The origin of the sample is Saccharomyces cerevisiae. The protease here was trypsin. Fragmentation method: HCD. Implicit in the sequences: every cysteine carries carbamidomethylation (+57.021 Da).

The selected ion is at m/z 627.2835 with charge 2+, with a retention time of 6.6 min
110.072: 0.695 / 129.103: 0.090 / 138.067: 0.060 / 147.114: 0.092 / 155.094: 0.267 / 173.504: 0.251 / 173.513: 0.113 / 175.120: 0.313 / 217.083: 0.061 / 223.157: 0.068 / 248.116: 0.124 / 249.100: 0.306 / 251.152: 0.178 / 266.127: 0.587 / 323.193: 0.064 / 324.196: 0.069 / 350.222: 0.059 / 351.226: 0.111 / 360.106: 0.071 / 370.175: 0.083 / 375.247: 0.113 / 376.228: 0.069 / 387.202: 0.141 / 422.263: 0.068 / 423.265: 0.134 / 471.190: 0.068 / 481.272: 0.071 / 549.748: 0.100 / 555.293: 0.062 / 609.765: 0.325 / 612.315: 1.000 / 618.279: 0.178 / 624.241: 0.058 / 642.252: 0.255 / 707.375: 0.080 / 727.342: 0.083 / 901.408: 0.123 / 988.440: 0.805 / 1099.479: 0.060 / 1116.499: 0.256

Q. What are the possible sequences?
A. HQSSSN[+0.9840]GPAPDR [almost certain]

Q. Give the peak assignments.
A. {"110.072": "imm(H)", "175.120": "y1", "248.116": "b2-H2O", "249.100": "b2-NH3", "266.127": "b2", "370.175": "y3-NH3", "387.202": "y3", "549.748": "y11-H2O(2+)", "555.293": "y5", "612.315": "y6", "618.279": "prec-H2O(2+)", "624.241": "b6-H2O", "642.252": "b6", "727.342": "y7", "901.408": "y9", "988.440": "y10", "1099.479": "y11-NH3", "1116.499": "y11"}

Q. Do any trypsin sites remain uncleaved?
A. No.